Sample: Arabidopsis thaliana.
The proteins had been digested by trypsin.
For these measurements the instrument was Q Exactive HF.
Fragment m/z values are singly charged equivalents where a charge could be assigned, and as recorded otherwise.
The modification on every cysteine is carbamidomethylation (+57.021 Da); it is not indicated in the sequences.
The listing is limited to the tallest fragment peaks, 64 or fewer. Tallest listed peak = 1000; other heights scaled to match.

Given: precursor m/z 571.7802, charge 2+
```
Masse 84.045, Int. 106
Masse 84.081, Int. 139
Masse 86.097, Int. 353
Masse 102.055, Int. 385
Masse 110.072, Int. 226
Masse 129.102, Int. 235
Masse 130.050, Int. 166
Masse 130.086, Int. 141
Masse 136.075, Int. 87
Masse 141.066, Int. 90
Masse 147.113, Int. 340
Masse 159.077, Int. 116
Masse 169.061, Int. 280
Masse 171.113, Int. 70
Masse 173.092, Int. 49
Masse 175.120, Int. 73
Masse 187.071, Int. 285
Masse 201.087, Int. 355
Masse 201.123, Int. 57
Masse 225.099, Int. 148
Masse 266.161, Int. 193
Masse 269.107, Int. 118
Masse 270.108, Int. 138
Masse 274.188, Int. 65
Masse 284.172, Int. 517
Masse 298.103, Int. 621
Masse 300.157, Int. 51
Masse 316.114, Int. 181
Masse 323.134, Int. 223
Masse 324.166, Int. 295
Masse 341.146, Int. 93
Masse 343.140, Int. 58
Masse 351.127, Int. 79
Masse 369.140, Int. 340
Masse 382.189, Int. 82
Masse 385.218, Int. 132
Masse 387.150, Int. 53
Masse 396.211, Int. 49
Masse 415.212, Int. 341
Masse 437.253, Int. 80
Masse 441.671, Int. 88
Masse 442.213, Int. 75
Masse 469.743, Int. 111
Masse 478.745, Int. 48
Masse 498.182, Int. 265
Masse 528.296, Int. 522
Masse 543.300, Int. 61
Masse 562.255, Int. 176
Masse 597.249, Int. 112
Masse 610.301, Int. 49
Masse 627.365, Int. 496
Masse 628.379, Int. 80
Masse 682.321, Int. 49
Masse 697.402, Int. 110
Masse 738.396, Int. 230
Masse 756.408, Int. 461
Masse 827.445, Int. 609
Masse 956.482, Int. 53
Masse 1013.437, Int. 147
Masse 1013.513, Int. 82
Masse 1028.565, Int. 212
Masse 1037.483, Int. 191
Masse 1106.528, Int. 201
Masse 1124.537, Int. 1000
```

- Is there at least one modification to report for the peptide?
  None to report.

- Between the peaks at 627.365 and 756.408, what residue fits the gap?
  The gap equals 129.043 and corresponds to glutamate (E), which has a residue mass of 129.043.

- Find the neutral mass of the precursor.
  Applying (m/z − 1.00728) × 2 yields 1141.546 Da.

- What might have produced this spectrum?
  EGEAEVLMHK
Chance of being right: 0.99

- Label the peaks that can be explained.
  298.103: b3-H2O | 827.445: y7 | 528.296: y4 | 284.172: y2 | 627.365: y5 | 756.408: y6 | 102.055: a1 | 201.087: internal EA | 86.097: imm L/I | 415.212: y3 | 369.140: b4-H2O | 147.113: y1 | 187.071: b2 | 169.061: b2-H2O | 498.182: b5-H2O | 129.102: y1-H2O | 738.396: y6-H2O | 110.072: imm H | 266.161: y2-H2O | 316.114: b3 | 130.086: y1-NH3 | 84.081: imm K-NH3 | 269.107: internal MH | 159.077: a2 | 597.249: b6-H2O | 469.743: y8-H2O(2+) | 84.045: imm E-H2O | 382.189: internal LMH | 1013.513: y9 | 956.482: y8 | 387.150: b4 | 300.157: internal AEV | 173.092: internal EA-CO | 478.745: y8(2+)

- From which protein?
  tRNA (guanine(26)-N(2))-dimethyltransferase 1 (At5g15810, Q9LFU5), residues 13 to 22; it is shared, with other genes numbering 3.